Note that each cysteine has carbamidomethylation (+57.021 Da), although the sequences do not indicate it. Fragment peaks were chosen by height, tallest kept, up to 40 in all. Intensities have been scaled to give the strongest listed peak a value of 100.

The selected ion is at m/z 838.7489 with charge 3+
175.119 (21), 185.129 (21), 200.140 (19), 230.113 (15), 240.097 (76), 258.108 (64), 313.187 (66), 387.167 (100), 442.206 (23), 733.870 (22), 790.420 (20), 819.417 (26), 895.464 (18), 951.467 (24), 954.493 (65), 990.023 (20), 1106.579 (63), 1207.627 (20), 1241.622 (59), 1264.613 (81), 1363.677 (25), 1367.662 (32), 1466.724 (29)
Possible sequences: {"EQFMATQVIVCTPEKYDVVTR": "90%"}
Formula: C110H176N28O35S2; Calculated monoisotopic mass: 2513.2294 Da; Precursor error: -1.8 ppm; Matched intensity: 62%; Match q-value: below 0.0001; Species: Caenorhabditis elegans; Order not fixed by the main ion series: E1-Q2, F3-M4, T6-V8, P13-T20
Fragment ions: 175.119 -> y1; 1106.579 -> y9; 1207.627 -> y10; 1367.662 -> y11; 1466.724 -> y12; 733.870 -> y12^2; 790.420 -> y13^2; 954.493 -> y16^2; 990.023 -> y17^2; 258.108 -> b2; 895.464 -> y15-NH3^2; 240.097 -> b2-H2O; 387.167 -> b3-H2O; 230.113 -> a2

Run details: The biological source of the sample is Caenorhabditis elegans. Conditions of this sample: material: whole animals, neuronal proteins labelled by TurboID; genotype: pan-neuronal pkc-1(A160E) gain of function; pan-neuronal TurboID; time: young adult; extract: streptavidin-enriched proteins, total peptides. Peptides were produced with trypsin as the protease. Instrument and fragmentation method: Q Exactive HF, HCD.